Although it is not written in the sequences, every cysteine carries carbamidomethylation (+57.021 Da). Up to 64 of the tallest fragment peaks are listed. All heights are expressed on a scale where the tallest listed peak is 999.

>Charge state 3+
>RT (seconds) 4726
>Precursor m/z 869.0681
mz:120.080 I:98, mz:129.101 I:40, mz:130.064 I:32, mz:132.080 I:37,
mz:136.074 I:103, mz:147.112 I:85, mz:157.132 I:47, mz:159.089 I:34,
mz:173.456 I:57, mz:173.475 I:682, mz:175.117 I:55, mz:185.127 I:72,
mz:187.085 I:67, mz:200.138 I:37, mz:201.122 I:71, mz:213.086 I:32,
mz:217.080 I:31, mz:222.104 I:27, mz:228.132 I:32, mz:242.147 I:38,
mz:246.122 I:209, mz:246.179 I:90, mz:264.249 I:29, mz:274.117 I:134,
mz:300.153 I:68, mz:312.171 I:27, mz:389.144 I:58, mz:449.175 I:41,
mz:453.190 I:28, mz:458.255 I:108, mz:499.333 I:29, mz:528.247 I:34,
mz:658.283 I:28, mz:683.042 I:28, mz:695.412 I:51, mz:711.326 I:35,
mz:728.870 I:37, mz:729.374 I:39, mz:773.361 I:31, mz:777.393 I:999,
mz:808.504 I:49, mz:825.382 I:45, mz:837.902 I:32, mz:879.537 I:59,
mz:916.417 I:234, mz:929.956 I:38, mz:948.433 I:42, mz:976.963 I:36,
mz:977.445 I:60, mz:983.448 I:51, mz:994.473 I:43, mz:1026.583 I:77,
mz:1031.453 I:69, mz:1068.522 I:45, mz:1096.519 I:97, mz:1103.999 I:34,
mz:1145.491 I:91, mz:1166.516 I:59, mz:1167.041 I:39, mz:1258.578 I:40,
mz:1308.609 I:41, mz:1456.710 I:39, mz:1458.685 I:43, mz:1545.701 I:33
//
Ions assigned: 175.117 is y1 +R; 312.171 is y2 +H; 528.247 is y4 +DT; 916.417 is y7 +PYQ; 1031.453 is y8 +D; 1145.491 is y9 +N; 1258.578 is y10 +L; 1458.685 is y12 +SL; 1545.701 is y13 +S; 773.361 is y13 2+; 1166.516 is y20 2+; 274.117 is b2 +SW; 389.144 is b3 +D; 246.122 is a2; 136.074 is immonium Y; 159.089 is immonium W
Best candidate: SWDTEEALQSSLLNDPYQDTHR
Estimated confidence: strong
Other possibilities: none found
Modifications: none
Chemical formula: C111H165N31O42
Explained intensity: 24%
Species: Labeo rohita
Observed mass: 2604.182 Da
Residues the ladder does not order: S1-W2, T4-Q9, S11-L12, P16-Q18, D19-T20

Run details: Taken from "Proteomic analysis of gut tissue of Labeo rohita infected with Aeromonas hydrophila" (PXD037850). Sample species: Labeo rohita. The peptides result from digestion with trypsin. MS2 spectra: HCD, acquired on Orbitrap Fusion.